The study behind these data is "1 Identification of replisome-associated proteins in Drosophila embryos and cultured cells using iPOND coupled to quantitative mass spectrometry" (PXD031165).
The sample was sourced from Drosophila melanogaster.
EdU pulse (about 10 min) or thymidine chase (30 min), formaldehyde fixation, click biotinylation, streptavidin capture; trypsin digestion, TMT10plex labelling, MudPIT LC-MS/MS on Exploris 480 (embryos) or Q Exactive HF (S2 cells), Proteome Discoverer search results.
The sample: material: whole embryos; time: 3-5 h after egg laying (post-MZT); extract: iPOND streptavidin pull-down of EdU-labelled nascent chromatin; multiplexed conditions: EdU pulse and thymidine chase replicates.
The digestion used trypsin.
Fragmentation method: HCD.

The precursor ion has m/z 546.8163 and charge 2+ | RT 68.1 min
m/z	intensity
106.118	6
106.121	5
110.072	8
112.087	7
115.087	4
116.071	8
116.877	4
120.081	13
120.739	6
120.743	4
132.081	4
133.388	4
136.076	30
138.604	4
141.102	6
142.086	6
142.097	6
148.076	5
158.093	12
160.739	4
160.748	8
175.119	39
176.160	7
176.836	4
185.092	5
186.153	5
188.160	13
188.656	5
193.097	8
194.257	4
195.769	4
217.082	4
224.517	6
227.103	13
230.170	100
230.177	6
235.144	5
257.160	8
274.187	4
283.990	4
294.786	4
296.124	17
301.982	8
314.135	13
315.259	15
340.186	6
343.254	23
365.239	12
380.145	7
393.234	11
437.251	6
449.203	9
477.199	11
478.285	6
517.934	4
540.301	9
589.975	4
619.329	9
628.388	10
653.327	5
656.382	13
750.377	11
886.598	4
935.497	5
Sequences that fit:
1) (tmt)-LPSEYVR | 0.95
Modifications: a TMT 6/10/11-plex tag on the N-terminus; Formula: C47[13C]4H82N11[15N]O14; Theoretical neutral mass: 1091.6178 Da; Precursor mass error: +0.2 ppm; Precursor neutral mass: 1091.618 Da
Matched peaks: {"112.087": "immonium R-NH3", "136.076": "immonium Y", "158.093": "y1-NH3", "175.119": "y1", "230.170": "tag ion", "257.160": "y2-NH3", "274.187": "y2", "296.124": "internal PSE-H2O", "314.135": "internal PSE", "315.259": "a1", "343.254": "b1", "380.145": "internal SEY", "437.251": "y3", "477.199": "internal PSEY", "628.388": "a4", "653.327": "y5", "656.382": "b4", "750.377": "y6"}